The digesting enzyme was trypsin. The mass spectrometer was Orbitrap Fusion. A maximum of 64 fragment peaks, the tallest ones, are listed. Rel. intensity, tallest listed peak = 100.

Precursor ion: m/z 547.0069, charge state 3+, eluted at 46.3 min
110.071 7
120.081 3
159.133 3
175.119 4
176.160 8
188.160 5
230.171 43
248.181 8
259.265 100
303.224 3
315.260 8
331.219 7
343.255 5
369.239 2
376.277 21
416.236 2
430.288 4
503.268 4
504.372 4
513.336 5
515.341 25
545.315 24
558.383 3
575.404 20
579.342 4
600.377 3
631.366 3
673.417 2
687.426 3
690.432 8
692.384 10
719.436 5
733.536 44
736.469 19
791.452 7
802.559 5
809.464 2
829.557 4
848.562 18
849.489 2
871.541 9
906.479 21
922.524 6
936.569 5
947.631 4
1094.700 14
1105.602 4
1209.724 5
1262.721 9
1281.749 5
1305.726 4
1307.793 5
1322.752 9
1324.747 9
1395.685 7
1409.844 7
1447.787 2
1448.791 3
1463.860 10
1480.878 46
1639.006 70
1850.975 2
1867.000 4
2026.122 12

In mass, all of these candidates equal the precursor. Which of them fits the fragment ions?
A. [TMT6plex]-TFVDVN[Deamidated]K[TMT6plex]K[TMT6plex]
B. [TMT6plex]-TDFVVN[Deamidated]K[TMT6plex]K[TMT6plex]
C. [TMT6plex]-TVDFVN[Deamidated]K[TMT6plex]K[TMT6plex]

Candidate C: [TMT6plex]-TVDFVN[Deamidated]K[TMT6plex]K[TMT6plex]. How many b and y ions does each candidate match? 8 for A, 8 for B and 12 for C.

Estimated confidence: firm, 99%
Assigned peaks: 120.08 imm(F), 230.17 whole tag, 303.22 a1, 331.22 b1, 376.28 y1, 430.29 b2, 545.32 b3, 692.38 b4, 733.54 y2, 791.45 b5, 848.56 y3, 906.48 b6, 947.63 y4, 1094.70 y5, 1209.72 y6, 1639.01 precursor